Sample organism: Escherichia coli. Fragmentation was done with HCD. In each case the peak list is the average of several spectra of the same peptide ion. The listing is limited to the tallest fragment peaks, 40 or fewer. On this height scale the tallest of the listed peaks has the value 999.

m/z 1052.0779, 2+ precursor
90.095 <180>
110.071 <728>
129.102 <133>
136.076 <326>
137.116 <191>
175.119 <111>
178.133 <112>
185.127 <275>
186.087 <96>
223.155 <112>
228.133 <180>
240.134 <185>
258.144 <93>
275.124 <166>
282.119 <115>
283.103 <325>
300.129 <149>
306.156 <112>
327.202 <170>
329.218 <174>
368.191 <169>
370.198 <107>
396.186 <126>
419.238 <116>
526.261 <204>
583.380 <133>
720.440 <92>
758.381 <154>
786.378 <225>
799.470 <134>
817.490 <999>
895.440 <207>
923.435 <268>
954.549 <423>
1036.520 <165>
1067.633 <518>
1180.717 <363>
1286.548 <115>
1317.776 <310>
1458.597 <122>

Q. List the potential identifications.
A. LSGVYEHHILHPHALLTR[+10.0083] (prob. 0.99)

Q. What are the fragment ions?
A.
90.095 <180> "none"
110.071 <728> "immonium H"
129.102 <133> "none"
136.076 <326> "immonium Y"
137.116 <191> "none"
175.119 <111> "none"
178.133 <112> "none"
185.127 <275> "y1"
186.087 <96> "none"
223.155 <112> "none"
228.133 <180> "none"
240.134 <185> "b3-H2O"
258.144 <93> "b3"
275.124 <166> "internal HH"
282.119 <115> "none"
283.103 <325> "none"
300.129 <149> "none"
306.156 <112> "internal PHA"
327.202 <170> "none"
329.218 <174> "none"
368.191 <169> "none"
370.198 <107> "none"
396.186 <126> "none"
419.238 <116> "internal PHAL"
526.261 <204> "none"
583.380 <133> "y5"
720.440 <92> "y6"
758.381 <154> "a7"
786.378 <225> "b7"
799.470 <134> "none"
817.490 <999> "y7"
895.440 <207> "a8"
923.435 <268> "b8"
954.549 <423> "y8"
1036.520 <165> "b9"
1067.633 <518> "y9"
1180.717 <363> "y10"
1286.548 <115> "none"
1317.776 <310> "y11"
1458.597 <122> "none"